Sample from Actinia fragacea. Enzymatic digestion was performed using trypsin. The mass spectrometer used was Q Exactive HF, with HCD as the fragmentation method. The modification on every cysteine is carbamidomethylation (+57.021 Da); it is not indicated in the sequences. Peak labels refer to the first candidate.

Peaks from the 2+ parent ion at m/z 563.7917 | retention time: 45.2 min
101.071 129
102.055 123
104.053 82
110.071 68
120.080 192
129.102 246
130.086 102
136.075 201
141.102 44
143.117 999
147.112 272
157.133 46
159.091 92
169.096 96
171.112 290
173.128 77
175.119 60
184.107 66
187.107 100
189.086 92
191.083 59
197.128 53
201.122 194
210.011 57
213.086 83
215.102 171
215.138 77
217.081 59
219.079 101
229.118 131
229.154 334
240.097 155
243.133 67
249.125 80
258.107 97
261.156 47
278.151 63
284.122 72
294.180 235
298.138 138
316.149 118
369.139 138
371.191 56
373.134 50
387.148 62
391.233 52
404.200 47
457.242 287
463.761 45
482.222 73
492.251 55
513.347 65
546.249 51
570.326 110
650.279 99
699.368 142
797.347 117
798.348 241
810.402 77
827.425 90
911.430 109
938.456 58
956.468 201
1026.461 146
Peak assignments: 101.071: imm Q | 102.055: imm E | 120.080: imm F | 129.102: y1-H2O | 130.086: y1-NH3 | 136.075: imm Y | 143.117: a2 | 147.112: y1 | 171.112: b2 | 215.138: internal IE-CO | 240.097: internal EQ-H2O | 243.133: internal IE | 258.107: internal EQ | 294.180: y2 | 369.139: internal EQE-H2O | 371.191: internal IEQ | 387.148: internal EQE | 457.242: y3 | 570.326: y4 | 699.368: y5 | 810.402: y6-NH3 | 827.425: y6 | 938.456: y7-H2O | 956.468: y7
Likeliest peptide: GIEQEIYFK (0.99)
Modifications: none
Chemical formula: C53H79N11O16
Error: -1.6 ppm
Share of listed intensity explained: 54%
Cleavages seen: 7 of 8
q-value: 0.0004
Source protein: Tight junction protein ZO-1-like isoform X1 (LOC116307187, A0A6P8J083)
Precursor neutral mass: 1125.569 Da